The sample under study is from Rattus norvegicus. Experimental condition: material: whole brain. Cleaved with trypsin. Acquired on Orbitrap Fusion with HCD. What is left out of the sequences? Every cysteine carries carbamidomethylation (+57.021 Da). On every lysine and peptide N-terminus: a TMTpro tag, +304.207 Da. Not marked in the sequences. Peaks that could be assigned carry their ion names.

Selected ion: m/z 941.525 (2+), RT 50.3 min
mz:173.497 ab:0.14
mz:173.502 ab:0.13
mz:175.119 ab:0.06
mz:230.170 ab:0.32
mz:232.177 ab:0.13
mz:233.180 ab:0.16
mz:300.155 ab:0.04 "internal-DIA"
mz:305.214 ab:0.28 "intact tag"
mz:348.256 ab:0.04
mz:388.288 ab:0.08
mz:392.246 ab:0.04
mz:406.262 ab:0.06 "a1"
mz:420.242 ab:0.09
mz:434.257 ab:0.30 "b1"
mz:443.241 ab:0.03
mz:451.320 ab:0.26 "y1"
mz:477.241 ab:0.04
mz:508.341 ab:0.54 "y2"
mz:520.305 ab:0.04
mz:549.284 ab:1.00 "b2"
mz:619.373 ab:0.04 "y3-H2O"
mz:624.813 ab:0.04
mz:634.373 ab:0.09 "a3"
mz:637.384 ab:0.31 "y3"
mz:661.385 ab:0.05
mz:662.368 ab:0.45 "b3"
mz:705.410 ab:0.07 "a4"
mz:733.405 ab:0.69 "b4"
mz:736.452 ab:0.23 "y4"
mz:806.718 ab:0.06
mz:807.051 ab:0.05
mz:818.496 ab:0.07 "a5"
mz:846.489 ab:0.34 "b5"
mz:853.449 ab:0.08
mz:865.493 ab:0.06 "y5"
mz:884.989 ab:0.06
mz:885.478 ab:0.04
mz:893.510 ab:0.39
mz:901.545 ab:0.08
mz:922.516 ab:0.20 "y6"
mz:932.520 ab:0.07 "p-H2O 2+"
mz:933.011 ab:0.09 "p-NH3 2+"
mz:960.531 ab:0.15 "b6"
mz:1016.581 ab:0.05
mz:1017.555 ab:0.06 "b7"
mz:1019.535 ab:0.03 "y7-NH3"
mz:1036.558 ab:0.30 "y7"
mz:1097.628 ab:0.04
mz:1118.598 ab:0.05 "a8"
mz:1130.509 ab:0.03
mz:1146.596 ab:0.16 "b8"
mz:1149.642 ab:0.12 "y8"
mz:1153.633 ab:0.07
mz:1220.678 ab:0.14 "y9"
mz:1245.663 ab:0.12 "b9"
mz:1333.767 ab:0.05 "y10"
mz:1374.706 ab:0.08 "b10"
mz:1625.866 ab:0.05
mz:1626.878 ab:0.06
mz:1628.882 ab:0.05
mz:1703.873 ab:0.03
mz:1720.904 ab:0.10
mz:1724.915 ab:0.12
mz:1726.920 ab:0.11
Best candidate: EDIAINGEVEGK
Chance of being right: 99%
Molecular formula: C69[13C]14H138N16[15N]4O28; Matched intensity: 69%; Backbone bonds with an ion: 11 of 11; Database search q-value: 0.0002; From protein: Neurofilament medium polypeptide (Nefm, P12839); Observed mass: 1881.035 Da